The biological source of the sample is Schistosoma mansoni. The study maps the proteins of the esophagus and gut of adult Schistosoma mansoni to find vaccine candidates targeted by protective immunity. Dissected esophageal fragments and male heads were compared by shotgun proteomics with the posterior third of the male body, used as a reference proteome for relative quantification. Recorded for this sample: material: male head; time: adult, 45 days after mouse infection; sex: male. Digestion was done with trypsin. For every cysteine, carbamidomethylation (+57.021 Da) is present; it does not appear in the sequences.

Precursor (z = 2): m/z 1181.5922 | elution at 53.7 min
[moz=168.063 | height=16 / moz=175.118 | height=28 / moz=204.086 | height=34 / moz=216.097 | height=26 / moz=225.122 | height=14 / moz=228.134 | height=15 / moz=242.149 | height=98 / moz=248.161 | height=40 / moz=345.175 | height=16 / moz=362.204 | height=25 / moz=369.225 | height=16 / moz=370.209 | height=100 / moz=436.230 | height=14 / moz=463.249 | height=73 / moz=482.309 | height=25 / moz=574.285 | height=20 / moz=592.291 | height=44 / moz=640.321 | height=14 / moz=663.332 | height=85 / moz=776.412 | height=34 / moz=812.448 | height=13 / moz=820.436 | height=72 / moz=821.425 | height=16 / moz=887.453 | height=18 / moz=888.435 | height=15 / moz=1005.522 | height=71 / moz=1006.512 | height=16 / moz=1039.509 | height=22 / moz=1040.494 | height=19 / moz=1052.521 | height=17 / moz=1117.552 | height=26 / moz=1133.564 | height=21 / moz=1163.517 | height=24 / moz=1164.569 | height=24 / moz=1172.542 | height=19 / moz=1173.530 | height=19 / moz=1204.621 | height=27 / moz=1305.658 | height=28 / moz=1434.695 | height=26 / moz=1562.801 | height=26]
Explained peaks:
- y2 +TK, 248.16
- y3 +N, 362.20
- y4 +T, 463.25
- y5 +E, 592.29
- y6 +A, 663.33
- y7 +L, 776.41
- y9 +TQ, 1005.52
- y10 +Q, 1133.56
- y11 +A, 1204.62
- y12 +T, 1305.66
- y13 +E, 1434.70
- y14 +K, 1562.80
- b2 +IQ, 242.15
- b3 +Q, 370.21
- y3-NH3, 345.18
- y5-H2O, 574.29
- y8-NH3, 887.45
- y19-NH3++, 1052.52
- b2-NH3, 225.12
- b9-H2O, 1039.51
- b9-NH3, 1040.49
- internal TN, 216.10
- internal QV, 228.13
First choice: IQQVDTDKETAQTQLAETNTK
Reliability: firm, 99%
Close rivals: n/a
Molecular formula: C97H164N28O40
Precursor mass error: +1.6 ppm
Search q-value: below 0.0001
Measured neutral mass: 2361.170 Da
Order taken from the database: I1-Q2, V4-D7, T13-Q14, T20-K21